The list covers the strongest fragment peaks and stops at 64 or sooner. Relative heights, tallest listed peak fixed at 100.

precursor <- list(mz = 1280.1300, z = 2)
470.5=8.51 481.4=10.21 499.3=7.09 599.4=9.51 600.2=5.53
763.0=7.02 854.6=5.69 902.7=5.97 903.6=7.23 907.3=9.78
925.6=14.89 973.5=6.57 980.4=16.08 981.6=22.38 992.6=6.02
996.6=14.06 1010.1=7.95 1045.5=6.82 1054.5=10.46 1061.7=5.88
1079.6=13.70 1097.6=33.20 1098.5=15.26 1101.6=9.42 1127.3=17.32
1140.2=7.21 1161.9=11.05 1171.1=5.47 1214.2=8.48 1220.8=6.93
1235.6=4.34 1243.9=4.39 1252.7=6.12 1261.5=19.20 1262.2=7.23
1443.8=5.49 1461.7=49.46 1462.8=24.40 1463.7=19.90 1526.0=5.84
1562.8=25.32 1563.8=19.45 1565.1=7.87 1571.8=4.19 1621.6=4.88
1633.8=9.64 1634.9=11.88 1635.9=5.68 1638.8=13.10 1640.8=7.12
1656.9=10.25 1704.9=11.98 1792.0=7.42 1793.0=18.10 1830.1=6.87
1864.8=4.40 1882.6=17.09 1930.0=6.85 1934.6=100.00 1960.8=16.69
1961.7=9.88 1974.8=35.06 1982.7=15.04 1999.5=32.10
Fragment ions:
- 470.5: b5+
- 599.4: b6+
- 854.6: b9+
- 902.7: y8+
- 925.6: b10+
- 980.4: y20++
- 996.6: b11+
- 1079.6: b12-H2O+
- 1097.6: b12+
- 1098.5: b12+ M+1
- 1101.6: y22++
- 1127.3: b23++
- 1214.2: b25++
- 1443.8: y14-H2O+
- 1461.7: y14+
- 1462.8: y14+ M+1
- 1562.8: y15+
- 1563.8: y15+ M+1
- 1633.8: y16+
- 1634.9: y16+ M+1
- 1638.8: b18-H2O+
- 1656.9: b18+
- 1704.9: y17+
- 1792.0: y18+
- 1864.8: b20-H2O+
Assignment: DGIAIEPASAATPSSNSSPEKLESSL isolated at M+1
Chance of being right: 90%
PTMs: none; Explained intensity: 42%; Backbone bonds with an ion: 11 of 25; From protein: Sll0180 protein (sll0180, Q55776); Protein positions: 476-501; Taxon: Synechocystis sp.; Measured neutral mass: 2558.245 Da (M+1 peak)

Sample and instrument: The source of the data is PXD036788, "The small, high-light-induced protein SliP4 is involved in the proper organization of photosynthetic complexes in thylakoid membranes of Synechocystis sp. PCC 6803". The sample material stems from Synechocystis sp. PCC 6803. The peptides result from digestion with trypsin. For these measurements the instrument was LTQ Orbitrap Velos. Low-resolution MS/MS; allow 0.5 m/z on fragment masses.